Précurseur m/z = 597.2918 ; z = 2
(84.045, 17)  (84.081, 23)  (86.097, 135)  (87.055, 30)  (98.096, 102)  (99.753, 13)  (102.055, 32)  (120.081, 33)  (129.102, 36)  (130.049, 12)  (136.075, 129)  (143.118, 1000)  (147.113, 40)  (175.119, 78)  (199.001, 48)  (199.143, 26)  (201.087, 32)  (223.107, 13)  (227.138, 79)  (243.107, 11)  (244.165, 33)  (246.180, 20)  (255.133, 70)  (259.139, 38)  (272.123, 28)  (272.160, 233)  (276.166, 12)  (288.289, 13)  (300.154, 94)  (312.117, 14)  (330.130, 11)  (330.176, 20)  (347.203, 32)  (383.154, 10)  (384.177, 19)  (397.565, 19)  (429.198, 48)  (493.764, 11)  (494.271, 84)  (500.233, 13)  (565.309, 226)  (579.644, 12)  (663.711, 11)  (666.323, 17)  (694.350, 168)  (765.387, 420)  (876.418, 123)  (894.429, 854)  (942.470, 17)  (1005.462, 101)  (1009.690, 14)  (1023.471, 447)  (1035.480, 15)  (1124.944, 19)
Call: (cam)-LEEAEAFATR
Reliability: 0.85
Other contenders: other (confidence 0.15)
Error: -2.8 ppm
Bond coverage: 9 of 9
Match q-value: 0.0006
Protein: Paramyosin (A0A3Q0KD88)
Residues: 714-723
Species: Schistosoma mansoni
Fragment assignments: y1 (175.12) | y2 (276.17) | y3 (347.20) | y4 (494.27) | y5 (565.31) | y6 (694.35) | y7 (765.39) | y8 (894.43) | y9 (1023.47) | b2 (300.15) | b3 (429.20) | b4 (500.23) | y2-17 (259.14) | y3-17 (330.18) | y8-18 (876.42) | y9-18 (1005.46) | a1 (143.12) | a2 (272.16) | internal EA (201.09) | internal AEA (272.12) | internal EEA-18 (312.12) | internal EEA (330.13) | E-18 immonium (84.05) | L/I immonium (86.10) | E immonium (102.06) | F immonium (120.08)

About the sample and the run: Material from Schistosoma mansoni was analysed. The proteins underwent trypsin digestion. Data acquired on Q Exactive HF.